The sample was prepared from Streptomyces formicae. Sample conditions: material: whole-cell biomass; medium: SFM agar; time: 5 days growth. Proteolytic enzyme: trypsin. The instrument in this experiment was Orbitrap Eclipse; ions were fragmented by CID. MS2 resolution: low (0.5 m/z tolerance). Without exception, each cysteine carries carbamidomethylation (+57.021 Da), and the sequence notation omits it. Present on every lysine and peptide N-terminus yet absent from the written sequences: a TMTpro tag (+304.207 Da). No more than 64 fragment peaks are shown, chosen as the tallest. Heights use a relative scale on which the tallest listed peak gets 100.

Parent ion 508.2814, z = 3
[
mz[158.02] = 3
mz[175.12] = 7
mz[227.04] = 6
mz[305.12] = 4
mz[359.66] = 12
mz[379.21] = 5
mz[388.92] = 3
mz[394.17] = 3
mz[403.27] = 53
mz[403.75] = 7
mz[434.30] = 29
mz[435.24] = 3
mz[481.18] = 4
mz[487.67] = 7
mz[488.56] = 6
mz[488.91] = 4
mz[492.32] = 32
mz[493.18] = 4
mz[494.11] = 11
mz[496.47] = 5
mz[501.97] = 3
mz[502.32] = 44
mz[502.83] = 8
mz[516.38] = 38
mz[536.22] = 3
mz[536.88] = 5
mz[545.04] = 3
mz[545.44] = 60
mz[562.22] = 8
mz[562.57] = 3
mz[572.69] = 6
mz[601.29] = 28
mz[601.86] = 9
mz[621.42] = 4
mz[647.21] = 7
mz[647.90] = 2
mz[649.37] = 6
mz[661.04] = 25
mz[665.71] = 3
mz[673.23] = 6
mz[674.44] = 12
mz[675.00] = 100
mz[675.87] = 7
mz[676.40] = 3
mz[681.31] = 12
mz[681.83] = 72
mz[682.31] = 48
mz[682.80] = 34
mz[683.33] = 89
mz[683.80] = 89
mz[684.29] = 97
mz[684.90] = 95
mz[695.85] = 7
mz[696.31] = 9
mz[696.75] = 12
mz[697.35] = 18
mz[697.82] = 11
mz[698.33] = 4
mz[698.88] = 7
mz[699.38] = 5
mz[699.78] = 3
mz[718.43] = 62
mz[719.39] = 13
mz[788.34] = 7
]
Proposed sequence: EQSRPELGFR (prob. 99%)
Modified residues: only the fixed ones
Calculated mass: 1521.8224 Da
Precursor mass error: -0.0 ppm
Matched intensity: 39%
Cleavages seen: 8 of 9
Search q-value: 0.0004
Protein: Translation initiation factor IF-3 (infC, A0A291Q4J1)
Residues: 111-120
Measured neutral mass: 1521.822 Da
Residues the ladder does not order: P5-E6
Interpreted peaks:
175.12,y1
359.66,y6(2+)
379.21,y3
403.27,b4(2+)
434.30,b1
435.24,b1+i
492.32,y4
493.18,y4+i
502.32,precursor-18(3+)
516.38,b6(2+)
545.44,y9(2+)
562.22,b2
601.29,b8(2+)
649.37,b3
675.00,b9(2+)
718.43,y6
719.39,y6+i